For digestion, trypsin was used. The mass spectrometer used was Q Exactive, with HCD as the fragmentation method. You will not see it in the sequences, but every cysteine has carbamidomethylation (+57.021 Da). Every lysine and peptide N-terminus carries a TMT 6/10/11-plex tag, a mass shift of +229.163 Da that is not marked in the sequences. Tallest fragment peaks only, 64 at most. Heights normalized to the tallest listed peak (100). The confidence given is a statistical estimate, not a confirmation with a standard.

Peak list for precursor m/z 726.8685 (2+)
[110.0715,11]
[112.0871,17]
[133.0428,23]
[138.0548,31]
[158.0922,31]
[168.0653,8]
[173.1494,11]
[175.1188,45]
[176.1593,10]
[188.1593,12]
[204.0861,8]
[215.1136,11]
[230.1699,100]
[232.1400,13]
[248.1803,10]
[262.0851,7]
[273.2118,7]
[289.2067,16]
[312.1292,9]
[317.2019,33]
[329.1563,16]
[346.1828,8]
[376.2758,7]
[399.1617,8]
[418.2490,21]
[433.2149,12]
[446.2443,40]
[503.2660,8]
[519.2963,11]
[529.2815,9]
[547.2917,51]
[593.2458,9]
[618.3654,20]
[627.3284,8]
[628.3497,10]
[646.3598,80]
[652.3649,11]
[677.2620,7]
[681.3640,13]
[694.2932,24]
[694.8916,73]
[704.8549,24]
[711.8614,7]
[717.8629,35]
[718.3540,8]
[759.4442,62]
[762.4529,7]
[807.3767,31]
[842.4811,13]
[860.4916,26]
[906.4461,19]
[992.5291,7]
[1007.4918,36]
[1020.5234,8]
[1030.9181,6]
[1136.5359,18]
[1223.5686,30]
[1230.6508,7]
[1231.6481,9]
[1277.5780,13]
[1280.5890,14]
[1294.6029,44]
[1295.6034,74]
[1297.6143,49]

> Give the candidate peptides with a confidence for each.
1. SETVLTCSNGR (confidence 0.99)

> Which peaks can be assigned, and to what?
230.1699: tag ion | 646.3598: b4 | 759.4442: b5 | 547.2917: b3 | 175.1188: y1 | 446.2443: b2 | 1007.4918: y9 | 717.8629: p-H2O 2+ | 317.2019: b1 | 158.0922: y1-NH3 | 807.3767: y7 | 860.4916: b6 | 694.2932: y6 | 133.0428: imm C(cam) | 418.2490: a2 | 618.3654: a4 | 906.4461: y8 | 1136.5359: y10 | 112.0871: imm R-NH3 | 329.1563: y3-NH3 | 289.2067: a1 | 842.4811: b6-H2O | 232.1400: y2 | 433.2149: y4 | 215.1136: y2-NH3 | 519.2963: a3 | 628.3497: b4-H2O | 529.2815: b3-H2O | 593.2458: y5 | 718.3540: p-NH3 2+ | 1020.5234: b7 | 346.1828: y3 | 262.0851: int. TC | 677.2620: y6-NH3 | 992.5291: a7